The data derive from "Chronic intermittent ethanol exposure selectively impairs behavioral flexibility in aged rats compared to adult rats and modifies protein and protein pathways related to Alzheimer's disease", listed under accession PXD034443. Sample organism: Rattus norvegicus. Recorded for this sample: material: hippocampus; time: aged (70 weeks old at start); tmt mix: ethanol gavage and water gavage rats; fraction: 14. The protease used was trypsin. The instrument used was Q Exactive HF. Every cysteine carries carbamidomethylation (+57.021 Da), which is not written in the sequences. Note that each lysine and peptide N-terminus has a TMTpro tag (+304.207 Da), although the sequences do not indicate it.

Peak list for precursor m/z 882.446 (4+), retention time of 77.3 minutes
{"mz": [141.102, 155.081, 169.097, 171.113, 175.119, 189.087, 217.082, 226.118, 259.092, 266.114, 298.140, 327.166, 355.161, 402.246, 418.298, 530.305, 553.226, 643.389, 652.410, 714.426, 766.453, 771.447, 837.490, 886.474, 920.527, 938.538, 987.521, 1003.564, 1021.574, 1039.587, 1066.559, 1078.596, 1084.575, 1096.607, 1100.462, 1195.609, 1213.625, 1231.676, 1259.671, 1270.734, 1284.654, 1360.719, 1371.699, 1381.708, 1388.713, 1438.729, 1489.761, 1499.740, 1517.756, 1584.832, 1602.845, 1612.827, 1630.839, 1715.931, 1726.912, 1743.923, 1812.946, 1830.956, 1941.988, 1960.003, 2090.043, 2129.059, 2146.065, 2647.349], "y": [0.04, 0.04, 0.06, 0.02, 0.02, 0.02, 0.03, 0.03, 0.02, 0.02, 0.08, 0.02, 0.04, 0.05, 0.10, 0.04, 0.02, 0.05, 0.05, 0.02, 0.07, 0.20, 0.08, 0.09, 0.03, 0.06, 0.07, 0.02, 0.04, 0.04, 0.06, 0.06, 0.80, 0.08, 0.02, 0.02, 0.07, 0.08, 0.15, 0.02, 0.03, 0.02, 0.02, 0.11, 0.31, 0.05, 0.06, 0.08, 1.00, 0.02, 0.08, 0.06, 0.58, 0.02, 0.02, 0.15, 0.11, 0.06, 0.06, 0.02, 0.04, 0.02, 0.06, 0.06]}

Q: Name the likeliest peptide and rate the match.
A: LPHNATTGYEELLSEEGPAEPTDGALQGGLR
How sure: very strong
Other contenders: none found

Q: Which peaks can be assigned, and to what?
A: y1 175.119 | y4 402.246 | y5 530.305 | y6 643.389 | y7 714.426 | y8 771.447 | y9 886.474 | y10 987.521 | y11 1084.575 | y12 1213.625 | y13 1284.654 | y14 1381.708 | y15 1438.729 | b1 418.298 | b3 652.410 | b4 766.453 | b5 837.490 | b6 938.538 | b7 1039.587 | b8 1096.607 | b9 1259.671 | b10 1388.713 | b11 1517.756 | b12 1630.839 | b13 1743.923 | b14 1830.956 | b15 1960.003 | b17 2146.065 | y11-H2O 1066.559 | y12-H2O 1195.609 | b6-H2O 920.527 | b7-H2O 1021.574 | b8-H2O 1078.596 | b10-NH3 1371.699 | b11-H2O 1499.740 | b12-H2O 1612.827 | b13-NH3 1726.912 | b14-H2O 1812.946 | b15-H2O 1941.988 | a9 1231.676 | a10 1360.719 | a11 1489.761 | a12 1602.845 | a13 1715.931 | internal PA-CO 141.102 | internal GP 155.081 | internal PA 169.097 | internal GL 171.113 | internal SE-CO 189.087 | internal SE 217.082 | internal GPA 226.118 | internal EE 259.092 | internal PAE 298.140 | internal EGPA 355.161

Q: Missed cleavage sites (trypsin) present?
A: Missed sites: 0.

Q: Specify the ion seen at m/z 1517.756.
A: Ion: b11. m/z: 1517.756. Corresponds to the first 11 residues (LPHNATTGYEE), charge 1+.